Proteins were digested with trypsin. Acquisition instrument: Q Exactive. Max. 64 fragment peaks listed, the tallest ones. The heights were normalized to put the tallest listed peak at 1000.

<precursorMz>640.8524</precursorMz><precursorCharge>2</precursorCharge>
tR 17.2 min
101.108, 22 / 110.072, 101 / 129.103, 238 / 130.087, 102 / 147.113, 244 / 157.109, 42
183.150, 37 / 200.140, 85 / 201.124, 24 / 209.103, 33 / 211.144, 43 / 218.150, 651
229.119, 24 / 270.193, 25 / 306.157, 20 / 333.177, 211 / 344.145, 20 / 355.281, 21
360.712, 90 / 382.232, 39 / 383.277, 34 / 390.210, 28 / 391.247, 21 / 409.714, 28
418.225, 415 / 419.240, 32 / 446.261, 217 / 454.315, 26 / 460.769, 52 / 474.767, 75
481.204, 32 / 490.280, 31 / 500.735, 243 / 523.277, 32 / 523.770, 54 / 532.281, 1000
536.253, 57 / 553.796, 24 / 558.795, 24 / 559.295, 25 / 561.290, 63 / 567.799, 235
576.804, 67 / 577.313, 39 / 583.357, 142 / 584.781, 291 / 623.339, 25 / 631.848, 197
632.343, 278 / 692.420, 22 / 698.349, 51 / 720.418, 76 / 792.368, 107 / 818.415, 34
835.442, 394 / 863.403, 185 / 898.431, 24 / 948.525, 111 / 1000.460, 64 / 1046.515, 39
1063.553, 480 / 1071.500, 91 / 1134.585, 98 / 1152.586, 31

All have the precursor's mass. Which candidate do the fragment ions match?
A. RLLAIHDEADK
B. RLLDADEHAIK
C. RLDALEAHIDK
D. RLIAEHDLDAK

D

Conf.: firm, 99%
Marked peaks:
101.108	imm. K
110.072	imm. H
129.103	y1-H2O
130.087	y1-NH3
147.113	y1
200.140	y2-H2O
201.124	y2-NH3
218.150	y2
229.119	DL internal
270.193	b2
333.177	y3
344.145	DLD internal
355.281	a3
360.712	b6++
383.277	b3
409.714	b7-NH3++
418.225	b7++
446.261	y4
454.315	b4
474.767	b8++
481.204	HDLD internal
523.277	b9-H2O++
523.770	b9-NH3++
532.281	b9++
553.796	y10-H2O++
558.795	b10-H2O++
559.295	b10-H2O++ 13C
561.290	y5
567.799	b10++
583.357	b5
631.848	p-H2O++
632.343	p-NH3++
692.420	a6
698.349	y6
720.418	b6
818.415	b7-NH3
835.442	b7
898.431	y8
948.525	b8
1063.553	b9
1134.585	b10
Further peaks fit a co-eluting peptide: LPAHAC[Carbamidomethyl]IETGGR (2+, m/z 641.32): b2 211.144, y4 390.210, b4 419.240, b5 490.280, y7 792.368, y8 863.403, y9 1000.460, y10 1071.500